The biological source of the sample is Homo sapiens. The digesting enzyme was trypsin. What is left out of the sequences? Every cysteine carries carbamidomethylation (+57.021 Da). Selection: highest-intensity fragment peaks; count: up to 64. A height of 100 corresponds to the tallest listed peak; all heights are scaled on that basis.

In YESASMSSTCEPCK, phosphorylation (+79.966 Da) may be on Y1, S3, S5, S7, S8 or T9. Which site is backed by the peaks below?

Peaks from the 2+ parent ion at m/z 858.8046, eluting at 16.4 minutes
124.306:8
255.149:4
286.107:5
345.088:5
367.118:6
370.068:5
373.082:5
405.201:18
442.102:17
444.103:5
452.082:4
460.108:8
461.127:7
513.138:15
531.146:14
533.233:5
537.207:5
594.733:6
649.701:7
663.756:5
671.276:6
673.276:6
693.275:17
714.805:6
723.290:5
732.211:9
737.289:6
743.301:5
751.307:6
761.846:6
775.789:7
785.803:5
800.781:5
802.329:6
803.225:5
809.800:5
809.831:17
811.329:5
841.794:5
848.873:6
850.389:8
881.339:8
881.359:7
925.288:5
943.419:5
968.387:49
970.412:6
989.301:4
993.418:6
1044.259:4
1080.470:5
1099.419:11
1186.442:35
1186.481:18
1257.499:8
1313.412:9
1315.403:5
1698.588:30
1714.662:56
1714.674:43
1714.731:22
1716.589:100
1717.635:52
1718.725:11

The answer is Y1, corresponding to Y(+79.97)ESASMSSTCEPCK. There is a fit between b2 at 373.082 and y13²⁺ at 737.289 and Y1, and none between b2 at 373.082 and y13²⁺ at 737.289 and S3. What is seen for b4 at 531.146, y10 at 1186.442 and y11 at 1257.499 fits Y1 and does not fit S5. Looking at b4 at 531.146, y8 at 968.387 and y10 at 1186.442, the match is with Y1, not with S7.

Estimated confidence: almost certain
Peak labels:
m/z 345.088: a2
m/z 373.082: b2
m/z 442.102: b3-H2O
m/z 460.108: b3
m/z 513.138: b4-H2O
m/z 531.146: b4
m/z 533.233: y4
m/z 663.756: y12-H2O²⁺
m/z 693.275: y5
m/z 737.289: y13²⁺
m/z 809.800: p-H3PO4²⁺
m/z 881.359: y7
m/z 968.387: y8
m/z 1099.419: y9
m/z 1186.442: y10
m/z 1257.499: y11
m/z 1313.412: b11